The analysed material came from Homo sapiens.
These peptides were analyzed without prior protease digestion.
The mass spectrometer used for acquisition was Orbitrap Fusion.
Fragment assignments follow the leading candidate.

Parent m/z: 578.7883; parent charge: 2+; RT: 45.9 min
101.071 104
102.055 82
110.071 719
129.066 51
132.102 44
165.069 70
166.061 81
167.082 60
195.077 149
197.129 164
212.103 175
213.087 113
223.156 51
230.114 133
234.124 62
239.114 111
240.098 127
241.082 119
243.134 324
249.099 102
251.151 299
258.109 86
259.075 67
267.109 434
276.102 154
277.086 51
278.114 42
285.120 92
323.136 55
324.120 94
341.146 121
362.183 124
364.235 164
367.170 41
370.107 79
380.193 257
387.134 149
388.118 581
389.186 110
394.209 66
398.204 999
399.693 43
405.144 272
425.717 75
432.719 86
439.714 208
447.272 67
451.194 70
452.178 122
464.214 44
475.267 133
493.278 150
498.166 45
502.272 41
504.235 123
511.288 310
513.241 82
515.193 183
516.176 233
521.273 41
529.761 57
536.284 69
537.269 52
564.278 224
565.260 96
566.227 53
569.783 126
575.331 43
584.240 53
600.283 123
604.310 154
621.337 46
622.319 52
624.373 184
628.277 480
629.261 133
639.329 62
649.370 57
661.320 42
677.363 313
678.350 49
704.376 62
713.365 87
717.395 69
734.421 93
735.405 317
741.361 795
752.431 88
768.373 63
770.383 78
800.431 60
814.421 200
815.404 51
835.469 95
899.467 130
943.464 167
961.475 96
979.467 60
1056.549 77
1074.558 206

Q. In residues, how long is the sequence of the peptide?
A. Length: 9 residues.

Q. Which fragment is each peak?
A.
- a1, 101.071
- Imm-E, 102.055
- Imm-H, 110.071
- y1, 132.102
- int. IH-CO, 223.156
- a2, 230.114
- int. HE-CO, 239.114
- b2-H2O, 240.098
- b2-NH3, 241.082
- y2-H2O, 243.134
- int. HE-H2O, 249.099
- int. IH, 251.151
- b2, 258.109
- int. EM(+15.99)-H2O, 259.075
- int. HE, 267.109
- int. M(+15.99)Q, 276.102
- int. EM(+15.99), 277.086
- b3-CH4SO, 341.146
- int. LIH, 364.235
- y3-H2O, 380.193
- b3-H2O, 387.134
- b3-NH3, 388.118
- int. M(+15.99)QL, 389.186
- y3, 398.204
- b3, 405.144
- b7-H2O 2+, 439.714
- y4-H2O, 493.278
- int. M(+15.99)QLI, 502.272
- b8-H2O 2+, 504.235
- y4, 511.288
- b8 2+, 513.241
- b4-H2O, 515.193
- b4-NH3, 516.176
- prec-H2O 2+, 569.783
- y5, 624.373
- b5-H2O, 628.277
- b5-NH3, 629.261
- y6-H2O, 734.421
- y6-NH3, 735.405
- b6-H2O, 741.361
- y6, 752.431
- y7-CH4SO, 835.469
- y7, 899.467
- b8-CH4SO, 961.475

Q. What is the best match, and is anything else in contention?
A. QEM(+15.99)QLIHEI [0.99]